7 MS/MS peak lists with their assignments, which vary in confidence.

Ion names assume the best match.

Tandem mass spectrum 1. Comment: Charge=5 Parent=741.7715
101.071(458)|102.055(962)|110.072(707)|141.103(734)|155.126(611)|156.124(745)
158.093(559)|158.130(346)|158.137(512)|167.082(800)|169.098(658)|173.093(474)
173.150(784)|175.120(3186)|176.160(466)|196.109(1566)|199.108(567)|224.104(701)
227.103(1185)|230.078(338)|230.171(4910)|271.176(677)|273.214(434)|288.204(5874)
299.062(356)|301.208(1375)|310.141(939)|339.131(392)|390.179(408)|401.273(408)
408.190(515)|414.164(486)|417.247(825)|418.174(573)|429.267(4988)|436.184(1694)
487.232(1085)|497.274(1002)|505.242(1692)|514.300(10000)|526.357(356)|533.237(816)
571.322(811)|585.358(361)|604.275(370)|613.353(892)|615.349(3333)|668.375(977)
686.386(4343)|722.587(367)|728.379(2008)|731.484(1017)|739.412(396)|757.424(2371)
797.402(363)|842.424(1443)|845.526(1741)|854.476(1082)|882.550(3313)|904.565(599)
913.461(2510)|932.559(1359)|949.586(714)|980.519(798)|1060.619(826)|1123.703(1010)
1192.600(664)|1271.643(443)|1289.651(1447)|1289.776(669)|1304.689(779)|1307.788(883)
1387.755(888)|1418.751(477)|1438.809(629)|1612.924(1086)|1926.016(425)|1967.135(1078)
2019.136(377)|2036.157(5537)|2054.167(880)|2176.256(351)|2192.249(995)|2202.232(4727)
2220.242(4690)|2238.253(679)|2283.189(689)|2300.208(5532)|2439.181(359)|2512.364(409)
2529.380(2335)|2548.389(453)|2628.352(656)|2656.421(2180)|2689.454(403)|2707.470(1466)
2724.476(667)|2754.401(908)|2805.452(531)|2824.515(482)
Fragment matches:
- 175.120: y1 +R
- 288.204: y2 +I
- 417.247: y3 +E
- 514.300: y4 +P
- 615.349: y5 +T
- 686.386: y6 +A
- 757.424: y7 +A
- 854.476: y8 +P
- 301.208: b1 +[TMT6plex]-A
- 429.267: b2 +Q
- 613.353: b4 +PS
- 728.379: b5 +D
- 842.424: b6 +N
- 913.461: b7 +A
- 1438.809: b10 +PAK[TMT6plex]
- 1967.135: b13 +GNK[TMT6plex]
- 2054.167: b14 +S
- 158.093: y1-NH3
- 271.176: y2-NH3
- 497.274: y4-NH3
- 668.375: y6-H2O
- 739.412: y7-H2O
- 980.519: y10-H3PO4
- 1192.600: y12-H3PO4
- 1289.651: y13-H3PO4
- 2036.157: b14-H2O
- 2220.242: b16-H3PO4
- 2300.208: b16-H2O
- 2529.380: b19-H3PO4
- 273.214: a1
- 401.273: a2
- 585.358: a4
- 141.103: int. AP-CO
- 169.098: int. AP
- 173.093: int. AT
- 199.108: int. TP
- 227.103: int. PE
- 230.078: int. DN
- 310.141: int. PPD
- 414.164: int. PSDN
- 526.357: int. PAK[TMT6plex]
- 101.071: immonium Q
- 102.055: immonium E
- 230.171: whole tag
Likeliest peptide: [TMT6plex]-AQPSDNAPAK[TMT6plex]GNK[TMT6plex]SPS[Phospho]PPDGS[Phospho]PAATPEIR 85%; or [TMT6plex]-AQPSDNAPAK[TMT6plex]GNK[TMT6plex]S[Phospho]PSPPDGS[Phospho]PAATPEIR 10%
Cleavages seen: 17 of 28

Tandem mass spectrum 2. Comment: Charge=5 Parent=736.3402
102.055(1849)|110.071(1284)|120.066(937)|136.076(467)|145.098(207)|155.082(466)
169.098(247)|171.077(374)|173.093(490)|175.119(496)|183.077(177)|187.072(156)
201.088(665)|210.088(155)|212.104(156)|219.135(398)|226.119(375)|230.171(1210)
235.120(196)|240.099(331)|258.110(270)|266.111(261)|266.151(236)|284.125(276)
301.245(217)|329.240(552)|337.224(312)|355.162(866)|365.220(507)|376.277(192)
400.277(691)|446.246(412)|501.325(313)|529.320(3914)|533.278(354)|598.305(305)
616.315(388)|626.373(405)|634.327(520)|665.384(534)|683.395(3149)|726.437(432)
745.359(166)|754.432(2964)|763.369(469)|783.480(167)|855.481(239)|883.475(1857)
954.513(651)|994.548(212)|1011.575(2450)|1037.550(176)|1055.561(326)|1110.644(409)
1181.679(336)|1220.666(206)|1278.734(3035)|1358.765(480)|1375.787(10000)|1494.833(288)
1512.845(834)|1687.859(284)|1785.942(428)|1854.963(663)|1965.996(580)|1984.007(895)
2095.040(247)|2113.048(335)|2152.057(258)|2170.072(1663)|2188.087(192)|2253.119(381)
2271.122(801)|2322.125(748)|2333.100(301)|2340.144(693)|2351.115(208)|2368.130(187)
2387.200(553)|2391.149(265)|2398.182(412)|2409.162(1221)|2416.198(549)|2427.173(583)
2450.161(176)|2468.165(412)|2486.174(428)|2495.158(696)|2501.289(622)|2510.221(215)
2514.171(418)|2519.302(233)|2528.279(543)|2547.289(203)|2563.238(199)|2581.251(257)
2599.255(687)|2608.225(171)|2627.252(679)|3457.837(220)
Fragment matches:
- 175.119: y1 +R
- 783.480: y4 +HNK[TMT6plex]
- 1011.575: y6 +PM
- 1110.644: y7 +V
- 1181.679: y8 +A
- 1278.734: y9 +P
- 1375.787: y10 +P
- 1512.845: y11 +H
- 1785.942: y14 +GSE
- 329.240: b1 +[TMT6plex]-V
- 400.277: b2 +A
- 529.320: b3 +E
- 626.373: b4 +P
- 683.395: b5 +G
- 754.432: b6 +A
- 883.475: b7 +E
- 954.513: b8 +A
- 1055.561: b9 +T
- 994.548: y6-NH3
- 1358.765: y10-NH3
- 1854.963: y15-H3PO4
- 1984.007: y16-H3PO4
- 2113.048: y17-H3PO4
- 2170.072: y18-H3PO4
- 2271.122: y19-H3PO4
- 665.384: b5-H2O
- 1037.550: b9-H2O
- 301.245: a1
- 501.325: a3
- 726.437: a6
- 855.481: a7
- 145.098: int. AT-CO
- 155.082: int. PG
- 169.098: int. PA
- 173.093: int. AT
- 183.077: int. AE-H2O
- 187.072: int. GE
- 201.088: int. AE
- 226.119: int. PGA
- 235.120: int. HP
- 240.099: int. GAE-H2O
- 258.110: int. GAE
- 266.151: int. PPA
- 284.125: int. EPG
- 355.162: int. AEPG
- 365.220: int. PPAV
- 102.055: immonium E
- 110.071: immonium H
- 230.171: whole tag
Likeliest peptide: [TMT6plex]-VAEPGAEATSS[Phospho]TGEES[Phospho]GSEHPPAVPMHNK[TMT6plex]R 45%; or [TMT6plex]-VAEPGAEATS[Phospho]STGEES[Phospho]GSEHPPAVPMHNK[TMT6plex]R 35%; or something unlisted 20%

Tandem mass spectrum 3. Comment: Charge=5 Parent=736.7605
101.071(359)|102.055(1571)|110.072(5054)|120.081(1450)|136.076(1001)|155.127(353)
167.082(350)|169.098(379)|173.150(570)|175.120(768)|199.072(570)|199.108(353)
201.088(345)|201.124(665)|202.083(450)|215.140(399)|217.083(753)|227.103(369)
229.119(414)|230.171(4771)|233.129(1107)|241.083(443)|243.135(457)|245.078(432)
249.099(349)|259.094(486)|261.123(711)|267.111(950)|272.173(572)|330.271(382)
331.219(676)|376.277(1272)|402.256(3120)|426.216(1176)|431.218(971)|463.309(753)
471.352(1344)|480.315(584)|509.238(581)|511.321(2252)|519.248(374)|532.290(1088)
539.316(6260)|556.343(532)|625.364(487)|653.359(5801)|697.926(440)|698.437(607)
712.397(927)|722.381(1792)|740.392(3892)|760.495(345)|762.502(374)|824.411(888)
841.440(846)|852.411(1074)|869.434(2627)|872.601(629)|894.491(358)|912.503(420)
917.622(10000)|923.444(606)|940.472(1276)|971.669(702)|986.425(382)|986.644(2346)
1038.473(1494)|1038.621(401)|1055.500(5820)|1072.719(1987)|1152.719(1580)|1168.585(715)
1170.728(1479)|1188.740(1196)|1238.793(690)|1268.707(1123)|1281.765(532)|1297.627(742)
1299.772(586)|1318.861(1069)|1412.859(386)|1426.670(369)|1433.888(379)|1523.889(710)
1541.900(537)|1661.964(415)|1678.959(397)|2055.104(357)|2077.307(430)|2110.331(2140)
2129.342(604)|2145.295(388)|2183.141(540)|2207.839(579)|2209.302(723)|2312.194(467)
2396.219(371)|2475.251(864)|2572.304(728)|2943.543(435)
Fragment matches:
- 376.277: y1 +K[TMT6plex]
- 463.309: y2 +S
- 917.622: y4 +PK[TMT6plex]
- 1268.707: y7 +PSS[Phospho]
- 331.219: b1 +[TMT6plex]-T
- 402.256: b2 +A
- 539.316: b3 +H
- 653.359: b4 +N
- 740.392: b5 +S
- 869.434: b6 +E
- 940.472: b7 +A
- 1055.500: b8 +D
- 1168.585: b9 +L
- 1297.627: b10 +E
- 1426.670: b11 +E
- 986.644: y5-H3PO4
- 1170.728: y7-H3PO4
- 1299.772: y8-H3PO4
- 1412.859: y9-H3PO4
- 1541.900: y10-H3PO4
- 1678.959: y11-H3PO4
- 722.381: b5-H2O
- 852.411: b6-NH3
- 426.216: b6-H2O²⁺
- 923.444: b7-NH3
- 1038.473: b8-NH3
- 519.248: b8-H2O²⁺
- 511.321: a3
- 625.364: a4
- 712.397: a5
- 841.440: a6
- 199.072: int. SE-H2O
- 199.108: int. EP-CO
- 201.088: int. EA
- 201.124: int. DL-CO
- 202.083: int. NS
- 215.140: int. LE-CO
- 217.083: int. SE
- 227.103: int. EP
- 229.119: int. DL
- 241.083: int. EE-H2O
- 243.135: int. LE
- 249.099: int. EH-H2O
- 259.094: int. EE
- 267.111: int. EH
- 509.238: int. EHEL
- 102.055: immonium E
- 110.072: immonium H
- 120.081: immonium F
- 230.171: whole tag
Likeliest peptide: [TMT6plex]-TAHNSEADLEESFNEHELEPSS[Phospho]PK[TMT6plex]SK[TMT6plex] 95%
Cleavages seen: 15 of 25

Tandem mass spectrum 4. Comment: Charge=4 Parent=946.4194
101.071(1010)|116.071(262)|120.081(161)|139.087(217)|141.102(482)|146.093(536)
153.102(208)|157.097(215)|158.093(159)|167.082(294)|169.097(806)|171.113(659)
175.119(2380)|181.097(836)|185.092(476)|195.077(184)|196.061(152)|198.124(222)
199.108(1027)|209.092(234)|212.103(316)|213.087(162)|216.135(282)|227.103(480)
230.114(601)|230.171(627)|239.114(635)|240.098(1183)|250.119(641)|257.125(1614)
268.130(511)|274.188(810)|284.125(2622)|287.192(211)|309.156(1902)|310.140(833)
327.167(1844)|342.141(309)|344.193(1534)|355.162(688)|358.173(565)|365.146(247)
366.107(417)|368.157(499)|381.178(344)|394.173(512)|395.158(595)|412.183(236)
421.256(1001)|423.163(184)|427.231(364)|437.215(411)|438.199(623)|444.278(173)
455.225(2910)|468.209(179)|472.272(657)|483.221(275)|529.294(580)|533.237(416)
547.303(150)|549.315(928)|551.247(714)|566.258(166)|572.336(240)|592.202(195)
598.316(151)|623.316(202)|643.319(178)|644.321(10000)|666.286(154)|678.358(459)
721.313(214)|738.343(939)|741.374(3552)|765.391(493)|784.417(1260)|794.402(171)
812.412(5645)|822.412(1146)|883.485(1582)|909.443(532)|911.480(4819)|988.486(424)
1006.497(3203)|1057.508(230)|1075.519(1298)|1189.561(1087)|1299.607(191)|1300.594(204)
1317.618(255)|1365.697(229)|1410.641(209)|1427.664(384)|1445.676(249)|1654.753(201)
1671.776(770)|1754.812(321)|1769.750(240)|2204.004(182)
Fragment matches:
- 175.119: y1 +R
- 274.188: y2 +V
- 421.256: y3 +F
- 549.315: y4 +Q
- 678.358: y5 +E
- 765.391: y6 +S
- 822.412: y7 +G
- 909.443: y8 +S
- 455.225: y8²⁺
- 1006.497: y9 +P
- 1769.750: y15
- 287.192: b1 +[TMT6plex]-G
- 472.272: b3 +GQ
- 529.294: b4 +G
- 644.321: b5 +D
- 741.374: b6 +P
- 812.412: b7 +A
- 911.480: b8 +V
- 1365.697: b12
- 158.093: y1-NH3
- 988.486: y9-H2O
- 1075.519: y10-H3PO4
- 1189.561: y11-H3PO4
- 1317.618: y12-H3PO4
- 1445.676: y13-H3PO4
- 1671.776: y15-H3PO4
- 794.402: b7-H2O
- 444.278: a3
- 784.417: a7
- 883.485: a8
- 141.102: int. PA-CO
- 157.097: int. PS-CO
- 167.082: int. PS-H2O
- 169.097: int. PA
- 171.113: int. AV
- 181.097: int. PT-H2O
- 185.092: int. PS
- 199.108: int. PT
- 209.092: int. PE-H2O
- 212.103: int. TQ-H2O
- 213.087: int. DP
- 227.103: int. PE
- 230.114: int. TQ
- 257.125: int. QQ
- 284.125: int. DPA
- 309.156: int. PTQ-H2O
- 327.167: int. PTQ
- 355.162: int. PEQ
- 358.173: int. TQQ
- 366.107: int. PST[Phospho]
- 381.178: int. PADP
- 412.183: int. QPAD
- 468.209: int. PADPS
- 483.221: int. PEQQ
- 592.202: int. PST[Phospho]PE
- 623.316: int. PTQQPA
- 101.071: immonium Q
- 120.081: immonium F
- 230.171: whole tag
Likeliest peptide: [TMT6plex]-GGQGDPAVPTQQPADPST[Phospho]PEQQNS[Phospho]PSGSEQFVR 60%; or [TMT6plex]-GGQGDPAVPTQQPADPS[Phospho]TPEQQNS[Phospho]PSGSEQFVR 35%

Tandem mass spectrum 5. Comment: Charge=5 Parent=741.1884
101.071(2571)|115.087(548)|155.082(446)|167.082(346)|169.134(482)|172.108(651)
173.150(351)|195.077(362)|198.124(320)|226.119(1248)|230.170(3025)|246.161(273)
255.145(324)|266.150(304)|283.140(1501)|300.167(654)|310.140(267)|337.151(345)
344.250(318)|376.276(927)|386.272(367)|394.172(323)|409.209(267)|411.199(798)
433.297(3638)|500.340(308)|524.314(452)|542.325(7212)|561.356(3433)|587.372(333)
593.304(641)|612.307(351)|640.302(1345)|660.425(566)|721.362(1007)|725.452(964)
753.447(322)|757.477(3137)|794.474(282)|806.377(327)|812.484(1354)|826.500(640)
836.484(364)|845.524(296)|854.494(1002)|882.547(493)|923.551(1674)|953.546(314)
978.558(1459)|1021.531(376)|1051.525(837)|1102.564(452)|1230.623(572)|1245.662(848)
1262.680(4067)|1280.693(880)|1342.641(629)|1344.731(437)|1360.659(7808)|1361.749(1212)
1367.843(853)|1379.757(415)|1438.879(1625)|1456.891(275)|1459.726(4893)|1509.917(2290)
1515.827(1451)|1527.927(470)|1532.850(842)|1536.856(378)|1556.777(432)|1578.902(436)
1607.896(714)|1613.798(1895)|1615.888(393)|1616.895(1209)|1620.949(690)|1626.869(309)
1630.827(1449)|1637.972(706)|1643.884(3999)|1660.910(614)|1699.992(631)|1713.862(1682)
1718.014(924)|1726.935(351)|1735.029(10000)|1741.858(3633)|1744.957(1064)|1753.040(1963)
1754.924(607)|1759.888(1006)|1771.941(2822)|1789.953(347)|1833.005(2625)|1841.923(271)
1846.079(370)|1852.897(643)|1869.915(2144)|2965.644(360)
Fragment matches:
- 376.276: y1 +K[TMT6plex]
- 433.297: y2 +G
- 561.356: y3 +Q
- 660.425: y4 +V
- 757.477: y5 +P
- 1021.531: y7 +PS[Phospho]
- 1536.856: y10 +AK[TMT6plex]S
- 1607.896: y11 +A
- 1833.005: y13 +PQ
- 386.272: b1 +[TMT6plex]-R
- 640.302: b3 +SS[Phospho]
- 1051.525: b7
- 1360.659: b10 +PPD
- 1459.726: b11 +V
- 1556.777: b12 +P
- 1613.798: b13 +G
- 1741.858: b14 +Q
- 1869.915: b15 +Q
- 826.500: y6-H3PO4
- 923.551: y7-H3PO4
- 1367.843: y9-H3PO4
- 1438.879: y10-H3PO4
- 1509.917: y11-H3PO4
- 1637.972: y12-H3PO4
- 1735.029: y13-H3PO4
- 542.325: b3-H3PO4
- 806.377: b5-H2O
- 953.546: b7-H3PO4
- 1262.680: b10-H3PO4
- 1342.641: b10-H2O
- 1361.749: b11-H3PO4
- 721.362: b11-H2O²⁺
- 1515.827: b13-H3PO4
- 1643.884: b14-H3PO4
- 1771.941: b15-H3PO4
- 1852.897: b15-NH3
- 612.307: a3
- 1713.862: a14
- 1841.923: a15
- 155.082: int. PG
- 198.124: int. QP-CO
- 226.119: int. QP
- 283.140: int. PGQ
- 310.140: int. PPD
- 409.209: int. PPDV
- 411.199: int. PGQQ
- 500.340: int. AAK[TMT6plex]
- 587.372: int. AAK[TMT6plex]S
- 725.452: int. PQAAK[TMT6plex]
- 812.484: int. PQAAK[TMT6plex]S
- 101.071: immonium Q
- 230.170: whole tag
Likeliest peptide: [TMT6plex]-RSS[Phospho]PSARPPDVPGQQPQAAK[TMT6plex]SPS[Phospho]PVQGK[TMT6plex] 75%; or [TMT6plex]-RS[Phospho]SPSARPPDVPGQQPQAAK[TMT6plex]SPS[Phospho]PVQGK[TMT6plex] 20%

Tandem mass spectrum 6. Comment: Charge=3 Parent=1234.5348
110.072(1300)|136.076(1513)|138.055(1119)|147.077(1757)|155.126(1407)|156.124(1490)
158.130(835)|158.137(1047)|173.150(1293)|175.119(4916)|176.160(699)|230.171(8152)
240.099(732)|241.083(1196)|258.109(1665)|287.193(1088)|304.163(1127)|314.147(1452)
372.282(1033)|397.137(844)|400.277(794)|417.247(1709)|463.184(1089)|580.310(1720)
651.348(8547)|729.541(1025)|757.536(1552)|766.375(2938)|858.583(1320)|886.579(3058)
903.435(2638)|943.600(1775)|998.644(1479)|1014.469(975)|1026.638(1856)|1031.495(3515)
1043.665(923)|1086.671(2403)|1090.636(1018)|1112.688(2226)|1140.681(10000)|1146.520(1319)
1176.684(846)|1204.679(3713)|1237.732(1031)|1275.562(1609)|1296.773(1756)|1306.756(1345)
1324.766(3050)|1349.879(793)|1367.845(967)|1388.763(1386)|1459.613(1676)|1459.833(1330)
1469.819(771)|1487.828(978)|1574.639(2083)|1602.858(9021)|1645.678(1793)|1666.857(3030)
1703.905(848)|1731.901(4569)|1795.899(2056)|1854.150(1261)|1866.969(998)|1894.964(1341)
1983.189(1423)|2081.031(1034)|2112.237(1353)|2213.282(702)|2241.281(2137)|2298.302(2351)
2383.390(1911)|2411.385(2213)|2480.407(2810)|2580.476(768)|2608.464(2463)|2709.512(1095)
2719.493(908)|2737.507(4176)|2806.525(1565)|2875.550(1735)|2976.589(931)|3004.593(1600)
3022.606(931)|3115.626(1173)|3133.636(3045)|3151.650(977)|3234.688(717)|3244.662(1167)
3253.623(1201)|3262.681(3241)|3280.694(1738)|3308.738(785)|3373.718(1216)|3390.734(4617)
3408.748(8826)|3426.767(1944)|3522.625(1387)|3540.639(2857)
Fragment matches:
- 175.119: y1 +R
- 304.163: y2 +E
- 417.247: y3 +L
- 580.310: y4 +Y
- 651.348: y5 +A
- 766.375: y6 +D
- 903.435: y7 +H
- 1031.495: y8 +Q
- 1146.520: y9 +D
- 1275.562: y10 +E
- 287.193: b1 +[TMT6plex]-G
- 400.277: b2 +L
- 757.536: b3 +K[TMT6plex]
- 886.579: b4 +E
- 943.600: b5 +G
- 1090.636: b6 +M[Oxidation]
- 1204.679: b7 +N
- 1388.763: b9 +PS
- 1666.857: b11 +YD
- 1795.899: b12 +E
- 1014.469: y8-NH3
- 1459.613: y12-H3PO4
- 1574.639: y13-H3PO4
- 1645.678: y14-H3PO4
- 1026.638: b6-CH4SO
- 1140.681: b7-CH4SO
- 1237.732: b8-CH4SO
- 1324.766: b9-CH4SO
- 1487.828: b10-CH4SO
- 1602.858: b11-CH4SO
- 1731.901: b12-CH4SO
- 1894.964: b13-CH4SO
- 2081.031: b15-CH4SO
- 372.282: a2
- 729.541: a3
- 858.583: a4
- 1176.684: a7
- 463.184: int. PSYD
- 110.072: immonium H
- 136.076: immonium Y
- 230.171: whole tag
Likeliest peptide: [TMT6plex]-GLK[TMT6plex]EGM[Oxidation]NPSYDEYADS[Phospho]DEDQHDAYLER 99%
Cleavages seen: 20 of 26

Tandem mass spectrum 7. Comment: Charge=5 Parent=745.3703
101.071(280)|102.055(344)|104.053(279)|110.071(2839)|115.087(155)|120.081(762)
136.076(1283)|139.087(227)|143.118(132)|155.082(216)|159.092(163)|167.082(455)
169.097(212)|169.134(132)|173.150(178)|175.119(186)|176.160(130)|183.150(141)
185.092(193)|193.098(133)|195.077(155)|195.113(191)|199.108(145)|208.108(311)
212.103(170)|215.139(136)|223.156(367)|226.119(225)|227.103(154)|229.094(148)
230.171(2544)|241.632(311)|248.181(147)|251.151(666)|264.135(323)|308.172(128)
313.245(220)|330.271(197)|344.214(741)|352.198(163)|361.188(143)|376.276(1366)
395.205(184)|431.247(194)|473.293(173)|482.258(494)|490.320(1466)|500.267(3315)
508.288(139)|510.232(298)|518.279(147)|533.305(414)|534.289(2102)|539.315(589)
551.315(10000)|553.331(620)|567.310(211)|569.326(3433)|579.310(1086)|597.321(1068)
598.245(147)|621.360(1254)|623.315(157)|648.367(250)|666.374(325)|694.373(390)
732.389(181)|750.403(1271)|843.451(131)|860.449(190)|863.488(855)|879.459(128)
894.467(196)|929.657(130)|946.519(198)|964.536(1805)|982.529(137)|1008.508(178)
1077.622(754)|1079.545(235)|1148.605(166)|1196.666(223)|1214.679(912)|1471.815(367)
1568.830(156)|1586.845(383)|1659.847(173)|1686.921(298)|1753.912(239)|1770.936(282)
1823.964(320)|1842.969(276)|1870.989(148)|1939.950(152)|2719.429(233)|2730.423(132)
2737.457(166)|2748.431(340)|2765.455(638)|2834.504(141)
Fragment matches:
- 376.276: y1 +K[TMT6plex]
- 490.320: y2 +N
- 621.360: y3 +M
- 750.403: y4 +E
- 863.488: y5 +I
- 964.536: y6 +T
- 1077.622: y7 +L
- 539.315: y7²⁺
- 1214.679: y8 +H
- 1471.815: y11 +SGI
- 1586.845: y12 +D
- 1870.989: y15 +NAV
- 344.214: b1 +[TMT6plex]-N
- 431.247: b2 +S
- 598.245: b3 +S[Phospho]
- 473.293: y2-NH3
- 732.389: y4-H2O
- 946.519: y6-H2O
- 1196.666: y8-H2O
- 1568.830: y12-H2O
- 500.267: b3-H3PO4
- 597.321: b4-H3PO4
- 694.373: b5-H3PO4
- 1939.950: b14-H3PO4
- 308.172: int. GIH
- 352.198: int. HLT
- 395.205: int. SGIH
- 102.055: immonium E
- 104.053: immonium M
- 110.071: immonium H
- 230.171: whole tag
Likeliest peptide: [TMT6plex]-NSS[Phospho]PPPS[Phospho]PNK[TMT6plex]NNNAVDSGIHLTIEMNK[TMT6plex] 98%
Cleavages seen: 14 of 26

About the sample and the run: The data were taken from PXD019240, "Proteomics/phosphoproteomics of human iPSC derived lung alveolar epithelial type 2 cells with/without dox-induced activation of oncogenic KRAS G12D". The sample analysed here came from Homo sapiens. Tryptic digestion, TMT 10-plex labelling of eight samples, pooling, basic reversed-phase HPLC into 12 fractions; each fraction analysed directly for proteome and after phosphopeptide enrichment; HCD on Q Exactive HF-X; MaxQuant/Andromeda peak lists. Digestion: trypsin. Measured on Q Exactive HF-X. The software merged each recognised isotope cluster into one peak at charge 1.